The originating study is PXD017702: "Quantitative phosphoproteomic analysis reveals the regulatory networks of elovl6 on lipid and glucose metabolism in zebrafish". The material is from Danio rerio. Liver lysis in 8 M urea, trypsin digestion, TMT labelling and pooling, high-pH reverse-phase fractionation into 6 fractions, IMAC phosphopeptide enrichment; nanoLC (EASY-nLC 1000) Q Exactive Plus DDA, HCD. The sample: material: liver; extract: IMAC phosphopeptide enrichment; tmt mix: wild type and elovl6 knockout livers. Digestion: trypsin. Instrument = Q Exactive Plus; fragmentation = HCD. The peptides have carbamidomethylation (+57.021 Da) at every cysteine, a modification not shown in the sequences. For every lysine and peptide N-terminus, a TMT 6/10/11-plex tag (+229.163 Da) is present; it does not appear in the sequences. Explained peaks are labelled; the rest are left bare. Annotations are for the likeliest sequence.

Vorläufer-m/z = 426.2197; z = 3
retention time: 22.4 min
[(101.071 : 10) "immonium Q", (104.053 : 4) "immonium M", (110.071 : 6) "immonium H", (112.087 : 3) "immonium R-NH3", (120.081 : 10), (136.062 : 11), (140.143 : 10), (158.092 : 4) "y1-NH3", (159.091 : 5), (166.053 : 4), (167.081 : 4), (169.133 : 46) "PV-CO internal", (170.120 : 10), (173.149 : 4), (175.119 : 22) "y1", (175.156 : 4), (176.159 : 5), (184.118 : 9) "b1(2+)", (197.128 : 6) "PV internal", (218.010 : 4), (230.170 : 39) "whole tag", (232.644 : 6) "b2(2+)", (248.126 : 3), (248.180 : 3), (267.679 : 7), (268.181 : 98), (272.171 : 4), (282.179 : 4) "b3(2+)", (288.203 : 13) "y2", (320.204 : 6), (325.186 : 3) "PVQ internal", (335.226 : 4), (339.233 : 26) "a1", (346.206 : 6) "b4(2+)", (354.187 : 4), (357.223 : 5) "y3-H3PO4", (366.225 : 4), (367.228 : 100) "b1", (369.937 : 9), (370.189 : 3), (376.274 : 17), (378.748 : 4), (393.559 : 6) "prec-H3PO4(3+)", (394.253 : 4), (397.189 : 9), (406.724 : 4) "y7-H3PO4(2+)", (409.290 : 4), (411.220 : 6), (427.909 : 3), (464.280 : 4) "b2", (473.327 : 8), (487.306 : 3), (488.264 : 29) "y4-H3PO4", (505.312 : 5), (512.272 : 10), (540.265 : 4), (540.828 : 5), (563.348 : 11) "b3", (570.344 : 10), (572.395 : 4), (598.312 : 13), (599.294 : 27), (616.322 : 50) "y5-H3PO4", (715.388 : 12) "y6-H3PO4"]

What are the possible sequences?
HPVQMS(ph)IR [very strong, 99%]

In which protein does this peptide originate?
Cnksr family member 3 (cnksr3, A8WG10), residues 328 to 335.

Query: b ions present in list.
b1, b2, b3 and b4.

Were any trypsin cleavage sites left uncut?
No missed cleavages.